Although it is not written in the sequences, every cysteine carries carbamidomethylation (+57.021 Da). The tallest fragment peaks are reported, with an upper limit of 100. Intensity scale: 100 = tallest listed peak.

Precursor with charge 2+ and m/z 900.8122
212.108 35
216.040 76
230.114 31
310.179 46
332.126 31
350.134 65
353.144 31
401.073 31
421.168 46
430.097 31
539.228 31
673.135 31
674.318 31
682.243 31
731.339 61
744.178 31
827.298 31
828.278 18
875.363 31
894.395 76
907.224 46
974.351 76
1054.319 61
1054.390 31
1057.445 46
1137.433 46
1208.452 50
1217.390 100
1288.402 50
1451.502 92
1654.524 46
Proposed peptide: YGEY(+79.97)AY(+79.97)YEYEYK
Estimated confidence: 0.40
Not ruled out: Y(+79.97)GEY(+79.97)AYYEYEYK, 0.20; YGEY(+79.97)AYYEY(+79.97)EYK, 0.15; YGEY(+79.97)AYY(+79.97)EYEYK, 0.10
Same sequence; the site is what is uncertain.
Measured neutral mass: 1799.610 Da
What each peak is under the best match:
- 310.179: y2
- 332.126: b3-H2O
- 350.134: b3
- 731.339: y5
- 894.395: y6
- 907.224: b6
- 1137.433: y7
- 1208.452: y8
- 1451.502: y9
- 1654.524: b11

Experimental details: Organism of origin: Klebsiella pneumoniae. Experimental condition: extract: phosphopeptide enrichment. Proteolysis: trypsin. Mass spectrometer: TripleTOF 5600.